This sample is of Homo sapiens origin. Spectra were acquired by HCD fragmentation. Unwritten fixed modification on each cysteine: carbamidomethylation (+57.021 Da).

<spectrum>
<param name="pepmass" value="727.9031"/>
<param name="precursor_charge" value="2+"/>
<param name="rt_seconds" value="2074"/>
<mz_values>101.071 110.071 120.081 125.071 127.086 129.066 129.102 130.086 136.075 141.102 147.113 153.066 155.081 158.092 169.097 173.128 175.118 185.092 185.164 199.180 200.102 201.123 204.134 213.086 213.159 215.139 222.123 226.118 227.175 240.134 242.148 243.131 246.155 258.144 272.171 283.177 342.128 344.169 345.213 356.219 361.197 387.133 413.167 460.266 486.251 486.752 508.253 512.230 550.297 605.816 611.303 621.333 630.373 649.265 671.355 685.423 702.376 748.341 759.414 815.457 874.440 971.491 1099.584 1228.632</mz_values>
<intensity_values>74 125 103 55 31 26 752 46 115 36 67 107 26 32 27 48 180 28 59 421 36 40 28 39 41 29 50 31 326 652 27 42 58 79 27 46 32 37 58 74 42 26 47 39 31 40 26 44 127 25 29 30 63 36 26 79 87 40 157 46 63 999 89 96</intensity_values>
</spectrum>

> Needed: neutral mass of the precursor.
Mass (neutral) 1453.792 Da, computed as (m/z − 1.00728) × 2.

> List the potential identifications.
LLEKPDEAVVWR
P(correct): 0.99

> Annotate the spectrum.
  158.092 y1-NH3
  175.118 y1
  185.092 int(PD-CO)
  199.180 a2
  213.086 int(PD)
  227.175 b2
  240.134 int(EK-H2O)
  258.144 int(EK)
  342.128 int(PDE)
  344.169 y2-NH3
  356.219 b3
  361.197 y2
  413.167 int(PDEA)
  460.266 y3
  486.251 y8^2+
  512.230 int(PDEAV)
  550.297 y9^2+
  605.816 y10-H2O^2+
  611.303 int(PDEAVV)
  630.373 y5
  671.355 y11^2+
  759.414 y6
  874.440 y7
  971.491 y8
  1099.584 y9
  1228.632 y10